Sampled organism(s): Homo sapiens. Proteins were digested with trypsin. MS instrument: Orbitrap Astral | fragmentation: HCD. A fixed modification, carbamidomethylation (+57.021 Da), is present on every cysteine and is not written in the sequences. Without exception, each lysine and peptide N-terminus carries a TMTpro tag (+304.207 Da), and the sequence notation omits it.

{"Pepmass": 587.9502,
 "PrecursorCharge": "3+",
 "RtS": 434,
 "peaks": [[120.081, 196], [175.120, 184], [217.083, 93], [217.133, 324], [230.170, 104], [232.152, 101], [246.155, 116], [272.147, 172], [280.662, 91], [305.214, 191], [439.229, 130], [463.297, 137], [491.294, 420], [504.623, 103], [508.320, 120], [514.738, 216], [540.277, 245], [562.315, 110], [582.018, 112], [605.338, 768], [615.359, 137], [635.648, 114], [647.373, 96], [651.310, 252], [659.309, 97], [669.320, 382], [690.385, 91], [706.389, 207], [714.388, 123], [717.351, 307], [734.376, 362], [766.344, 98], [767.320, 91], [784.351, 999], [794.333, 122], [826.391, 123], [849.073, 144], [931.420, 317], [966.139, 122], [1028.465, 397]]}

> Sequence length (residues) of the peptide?
A total of 11 residues.

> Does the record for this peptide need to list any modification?
None.

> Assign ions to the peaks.
175.12 (y(1) +R), 439.23 (y(3) +YT), 540.28 (y(4) +T), 669.32 (y(5) +E), 784.35 (y(6) +D), 931.42 (y(7) +F), 1028.47 (y(8) +P), 514.74 (y(8)^2+), 491.29 (b(1) +W), 605.34 (b(2) +N), 734.38 (b(3) +E), 651.31 (y(5)-H2O), 766.34 (y(6)-H2O), 767.32 (y(6)-NH3), 717.35 (b(3)-NH3), 463.30 (a(1)), 706.39 (a(3)), 120.08 (imm. F), 305.21 (tag ion)

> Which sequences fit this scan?
WNEPFDETYTR (confident)

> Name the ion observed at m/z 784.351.
m/z 784.351 corresponds to y(6), i.e. the last 6 residues (DETYTR), charge 1+.

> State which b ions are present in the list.
b1, b2 and b3.

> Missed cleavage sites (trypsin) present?
The peptide contains none.

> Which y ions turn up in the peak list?
y1, y3, y4, y5, y6, y7 and y8.